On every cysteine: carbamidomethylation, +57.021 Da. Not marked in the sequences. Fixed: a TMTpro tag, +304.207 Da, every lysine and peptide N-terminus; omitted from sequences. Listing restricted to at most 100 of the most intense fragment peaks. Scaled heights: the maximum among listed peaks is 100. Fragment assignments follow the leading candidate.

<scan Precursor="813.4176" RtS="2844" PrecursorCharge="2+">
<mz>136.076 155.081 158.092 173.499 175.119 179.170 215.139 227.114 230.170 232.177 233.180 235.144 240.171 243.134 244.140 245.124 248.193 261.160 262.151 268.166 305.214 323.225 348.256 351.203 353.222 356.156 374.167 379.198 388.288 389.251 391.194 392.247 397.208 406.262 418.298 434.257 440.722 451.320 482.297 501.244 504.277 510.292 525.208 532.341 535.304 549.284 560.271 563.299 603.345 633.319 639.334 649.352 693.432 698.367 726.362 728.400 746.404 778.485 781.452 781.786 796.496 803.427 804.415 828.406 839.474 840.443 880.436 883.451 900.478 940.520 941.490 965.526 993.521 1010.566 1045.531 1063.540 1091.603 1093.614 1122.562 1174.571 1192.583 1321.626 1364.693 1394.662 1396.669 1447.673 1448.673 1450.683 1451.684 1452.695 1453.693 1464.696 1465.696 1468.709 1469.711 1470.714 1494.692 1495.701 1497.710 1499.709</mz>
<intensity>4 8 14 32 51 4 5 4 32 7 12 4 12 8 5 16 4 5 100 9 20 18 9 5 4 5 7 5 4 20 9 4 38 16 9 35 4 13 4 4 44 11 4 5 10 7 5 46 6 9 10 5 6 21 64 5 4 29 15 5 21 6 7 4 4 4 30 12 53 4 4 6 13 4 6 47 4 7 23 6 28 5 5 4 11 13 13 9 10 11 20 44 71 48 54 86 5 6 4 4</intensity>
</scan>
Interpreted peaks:
| m/z | ion |
|---|---|
| 175.119 | y1 |
| 262.151 | y2 |
| 391.194 | y3 |
| 504.277 | y4 |
| 633.319 | y5 |
| 746.404 | y6 |
| 803.427 | y7 |
| 900.478 | y8 |
| 1063.540 | y9 |
| 1192.583 | y10 |
| 434.257 | b1 |
| 563.299 | b2 |
| 726.362 | b3 |
| 880.436 | b5 |
| 993.521 | b6 |
| 1122.562 | b7 |
| 1364.693 | b9 |
| 158.092 | y1-NH3 |
| 244.140 | y2-H2O |
| 245.124 | y2-NH3 |
| 374.167 | y3-NH3 |
| 728.400 | y6-H2O |
| 883.451 | y8-NH3 |
| 1045.531 | y9-H2O |
| 1174.571 | y10-H2O |
| 406.262 | a1 |
| 535.304 | a2 |
| 698.367 | a3 |
| 965.526 | a6 |
| 804.415 | parent-H2O 2+ |
| 155.081 | int PG |
| 215.139 | int IE-CO |
| 243.134 | int IE |
| 268.166 | int PGI |
| 397.208 | int PGIE |
| 510.292 | int PGIEI |
| 639.334 | int PGIEIE |
| 136.076 | immonium Y |
| 305.214 | cleaved tag |
Match: EEYPGIEIESR
Conf.: 99%
Calculated monoisotopic mass: 1624.8269 Da | Error: -3.8 ppm | Backbone bonds with an ion: 10 of 10 | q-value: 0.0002 | Source protein: Migration and invasion enhancer 1 (Mien1, D3ZSU7) | Residues: 48-58 | Order not shown by the fragments: none

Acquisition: Source organism: Rattus norvegicus. The sample: material: whole brain. Protease: trypsin. MS/MS on Orbitrap Fusion, fragmentation by HCD.